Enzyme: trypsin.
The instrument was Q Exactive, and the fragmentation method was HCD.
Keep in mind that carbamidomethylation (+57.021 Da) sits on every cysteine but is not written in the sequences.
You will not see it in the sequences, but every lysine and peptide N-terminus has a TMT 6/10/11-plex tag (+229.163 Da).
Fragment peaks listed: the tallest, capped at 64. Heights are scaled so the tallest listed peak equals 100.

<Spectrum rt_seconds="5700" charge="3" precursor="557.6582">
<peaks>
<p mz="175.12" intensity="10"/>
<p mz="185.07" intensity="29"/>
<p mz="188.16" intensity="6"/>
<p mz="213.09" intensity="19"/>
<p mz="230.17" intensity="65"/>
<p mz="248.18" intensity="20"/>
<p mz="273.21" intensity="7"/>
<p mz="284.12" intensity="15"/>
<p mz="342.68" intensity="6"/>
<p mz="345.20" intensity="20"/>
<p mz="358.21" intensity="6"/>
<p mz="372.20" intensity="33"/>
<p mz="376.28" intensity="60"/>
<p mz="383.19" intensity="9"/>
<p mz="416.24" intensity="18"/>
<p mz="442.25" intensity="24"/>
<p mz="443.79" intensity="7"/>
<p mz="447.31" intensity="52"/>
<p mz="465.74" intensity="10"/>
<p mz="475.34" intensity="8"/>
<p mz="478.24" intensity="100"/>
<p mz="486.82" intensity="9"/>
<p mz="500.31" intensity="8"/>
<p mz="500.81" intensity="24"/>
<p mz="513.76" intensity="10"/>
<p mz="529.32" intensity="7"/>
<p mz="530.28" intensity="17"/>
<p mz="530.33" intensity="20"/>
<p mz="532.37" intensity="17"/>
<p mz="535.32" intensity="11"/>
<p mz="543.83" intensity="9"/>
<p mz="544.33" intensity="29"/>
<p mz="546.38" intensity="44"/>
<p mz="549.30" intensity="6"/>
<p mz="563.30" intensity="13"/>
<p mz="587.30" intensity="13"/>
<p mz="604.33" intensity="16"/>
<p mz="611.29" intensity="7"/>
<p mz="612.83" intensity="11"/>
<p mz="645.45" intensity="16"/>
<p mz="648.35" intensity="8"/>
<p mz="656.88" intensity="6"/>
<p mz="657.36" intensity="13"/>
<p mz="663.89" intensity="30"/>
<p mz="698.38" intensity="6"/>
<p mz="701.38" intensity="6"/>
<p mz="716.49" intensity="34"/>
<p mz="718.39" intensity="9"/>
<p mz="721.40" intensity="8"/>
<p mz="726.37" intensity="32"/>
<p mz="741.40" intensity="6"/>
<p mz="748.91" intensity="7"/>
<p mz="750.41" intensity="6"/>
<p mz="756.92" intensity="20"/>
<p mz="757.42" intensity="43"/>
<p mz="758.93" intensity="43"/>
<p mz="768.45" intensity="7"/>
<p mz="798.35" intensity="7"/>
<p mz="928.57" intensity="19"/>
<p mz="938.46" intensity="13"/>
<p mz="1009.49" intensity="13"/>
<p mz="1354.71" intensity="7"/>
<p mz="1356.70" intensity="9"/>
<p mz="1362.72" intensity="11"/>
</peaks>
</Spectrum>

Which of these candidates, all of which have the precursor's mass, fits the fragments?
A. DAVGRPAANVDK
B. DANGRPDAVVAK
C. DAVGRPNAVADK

B; DANGRPDAVVAK. Compare the matched b and y ions: 5 for A, 17 for B and 5 for C.

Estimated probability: 0.99
Identified fragments:
* 478.24 = b7++
* 230.17 = whole tag
* 376.28 = y1
* 447.31 = y2
* 546.38 = y3
* 716.49 = y5
* 372.20 = b5++
* 726.37 = b5-NH3
* 663.89 = y11++
* 345.20 = b1
* 213.09 = internal PD
* 928.57 = y7
* 416.24 = b2
* 530.28 = b3
* 645.45 = y4
* 284.12 = internal PDA
* 563.30 = b9++
* 1009.49 = b8-NH3
* 587.30 = b4
* 938.46 = b7-NH3
* 612.83 = b10++
* 513.76 = b8++
* 383.19 = internal PDAV
* 648.35 = b11++